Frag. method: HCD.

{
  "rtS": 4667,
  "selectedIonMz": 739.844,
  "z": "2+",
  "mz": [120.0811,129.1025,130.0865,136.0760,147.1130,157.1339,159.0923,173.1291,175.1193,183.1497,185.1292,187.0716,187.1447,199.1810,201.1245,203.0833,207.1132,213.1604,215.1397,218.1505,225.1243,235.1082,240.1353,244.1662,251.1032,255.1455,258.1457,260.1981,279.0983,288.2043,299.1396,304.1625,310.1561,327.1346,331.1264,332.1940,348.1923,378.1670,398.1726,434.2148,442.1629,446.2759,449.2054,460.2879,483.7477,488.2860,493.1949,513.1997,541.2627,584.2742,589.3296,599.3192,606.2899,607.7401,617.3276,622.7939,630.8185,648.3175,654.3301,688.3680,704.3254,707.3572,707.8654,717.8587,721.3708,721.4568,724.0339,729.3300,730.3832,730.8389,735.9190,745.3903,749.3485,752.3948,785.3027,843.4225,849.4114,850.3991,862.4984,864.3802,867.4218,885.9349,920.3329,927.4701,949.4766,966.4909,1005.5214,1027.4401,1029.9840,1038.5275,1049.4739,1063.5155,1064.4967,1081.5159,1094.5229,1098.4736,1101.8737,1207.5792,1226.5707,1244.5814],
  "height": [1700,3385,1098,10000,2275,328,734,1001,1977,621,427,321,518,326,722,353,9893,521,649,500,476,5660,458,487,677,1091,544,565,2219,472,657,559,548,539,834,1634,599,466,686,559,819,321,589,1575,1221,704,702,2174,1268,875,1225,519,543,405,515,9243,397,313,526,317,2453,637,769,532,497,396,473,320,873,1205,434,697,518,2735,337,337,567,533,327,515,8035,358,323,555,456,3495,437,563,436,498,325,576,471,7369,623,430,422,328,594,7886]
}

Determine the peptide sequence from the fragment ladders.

The 2+ precursor at m/z 739.844 corresponds to a neutral mass of 1477.673 Da.

Reading the y ions from the C-terminus, with water plus a proton (19.018) as the start:
y1 147.1130: +128.0952 = K
y2 218.1505: +71.0375 = A
y3 332.1940: +114.0435 = N
y4 460.2879: +128.0939 = K
y5 589.3296: +129.0417 = E
y6 752.3948: +163.0652 = Y
y7 867.4218: +115.0270 = D
y8 966.4909: +99.0691 = V
y9 1081.5159: +115.0250 = D
y10 1244.5814: +163.0655 = Y
Last y -> MH+ (whole peptide): 234.10 = possibly A + Y, or F + S, or H + P

Start at 1.007 (a proton) and follow the b series from the N-terminus:
b2 235.1082: +234.1009 = possibly A + Y, or F + S, or H + P
b3 398.1726: +163.0644 = Y
b4 513.1997: +115.0271 = D

Sequence with mass gaps: [gap 234.1009]YDVDYEKNAK.

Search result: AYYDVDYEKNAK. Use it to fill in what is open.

- AY: calculated 234.100, observed 234.1009
The peptide's calculated mass is 1477.673 Da.

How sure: 0.99
Annotation: 136.08 (imm. Y), 207.11 (a2+), 622.79 (y10++), 867.42 (y7+), 1244.58 (y10+), 1081.52 (y9+), 235.11 (b2+), 966.49 (y8+), 129.10 (y1-H2O+), 752.39 (y6+), 704.33 (y11++), 147.11 (y1+), 279.10 (int(YD)), 513.20 (b4+), 332.19 (y3+), 460.29 (y4+), 541.26 (y9++), 589.33 (y5+), 483.75 (y8++), 730.84 (precursor-H2O++), 130.09 (y1-NH3+), 442.16 (int(YYD)), 201.12 (y2-NH3+), 493.19 (int(YDVD)), 398.17 (b3+), 251.10 (int(YD-CO)), 299.14 (int(YY-CO)), 1226.57 (y10-H2O+), 1063.52 (y9-H2O+), 849.41 (y7-H2O+), 434.21 (y7++), 258.15 (int(EK)), 327.13 (int(YY)), 850.40 (y7-NH3+), 218.15 (y2+), 1064.50 (y9-NH3+), 378.17 (int(YDV)), 240.14 (int(EK-H2O))